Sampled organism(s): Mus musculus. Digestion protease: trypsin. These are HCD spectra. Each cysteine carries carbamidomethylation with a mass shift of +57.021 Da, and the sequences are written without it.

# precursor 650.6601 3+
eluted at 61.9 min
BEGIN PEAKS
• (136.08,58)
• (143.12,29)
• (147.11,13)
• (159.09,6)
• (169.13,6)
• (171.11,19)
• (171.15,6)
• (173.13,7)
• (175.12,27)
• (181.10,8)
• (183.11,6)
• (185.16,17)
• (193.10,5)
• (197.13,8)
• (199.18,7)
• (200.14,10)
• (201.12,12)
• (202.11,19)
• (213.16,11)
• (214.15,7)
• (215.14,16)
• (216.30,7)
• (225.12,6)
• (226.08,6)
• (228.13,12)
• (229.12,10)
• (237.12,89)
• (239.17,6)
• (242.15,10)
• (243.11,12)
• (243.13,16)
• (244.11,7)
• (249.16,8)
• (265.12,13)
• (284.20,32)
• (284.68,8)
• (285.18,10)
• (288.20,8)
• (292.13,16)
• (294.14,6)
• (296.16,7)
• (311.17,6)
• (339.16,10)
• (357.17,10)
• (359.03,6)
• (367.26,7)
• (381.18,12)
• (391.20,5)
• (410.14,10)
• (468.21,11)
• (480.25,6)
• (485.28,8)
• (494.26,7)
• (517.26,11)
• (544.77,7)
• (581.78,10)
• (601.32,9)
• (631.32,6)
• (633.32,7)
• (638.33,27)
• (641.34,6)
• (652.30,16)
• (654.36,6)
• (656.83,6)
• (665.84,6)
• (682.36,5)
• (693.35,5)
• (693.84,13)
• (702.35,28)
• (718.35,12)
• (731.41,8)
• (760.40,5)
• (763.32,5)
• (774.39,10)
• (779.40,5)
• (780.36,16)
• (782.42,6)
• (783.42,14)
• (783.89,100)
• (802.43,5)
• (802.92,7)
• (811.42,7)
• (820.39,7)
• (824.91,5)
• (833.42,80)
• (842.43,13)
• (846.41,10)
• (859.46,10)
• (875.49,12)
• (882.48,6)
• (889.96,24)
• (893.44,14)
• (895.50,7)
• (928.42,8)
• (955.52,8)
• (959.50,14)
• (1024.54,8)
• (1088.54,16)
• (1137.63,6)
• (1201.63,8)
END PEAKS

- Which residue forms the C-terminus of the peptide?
  Lysine, K.

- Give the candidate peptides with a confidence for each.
  TYQNLEIELQSHLSM[+15.9949]K, probability 99%

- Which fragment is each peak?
  136.08 -> imm(Y); 147.11 -> y(1); 237.12 -> a(2); 265.12 -> b(2); 294.14 -> y(2); 339.16 -> int. NLE-H2O; 357.17 -> int. NLE; 381.18 -> y(3); 480.25 -> y(8)^2; 494.26 -> y(4); 544.77 -> y(9)^2; 601.32 -> y(10)^2; 631.32 -> y(5); 654.36 -> y(6)-CH4SO; 656.83 -> y(11)-H2O^2; 665.84 -> y(11)^2; 718.35 -> y(6); 779.40 -> y(13)^2; 782.42 -> y(7)-CH4SO; 820.39 -> b(14)-NH3^2; 846.41 -> y(7); 895.50 -> y(8)-CH4SO; 959.50 -> y(8); 1024.54 -> y(9)-CH4SO; 1088.54 -> y(9); 1201.63 -> y(10)
Another precursor seems to contribute: RQEVISELLVTEAAHVR (3+, m/z 650.70): 175.12 -> y(1); 682.36 -> y(6); 783.42 -> y(7); 842.43 -> b(7); 882.48 -> y(8); 955.52 -> b(8)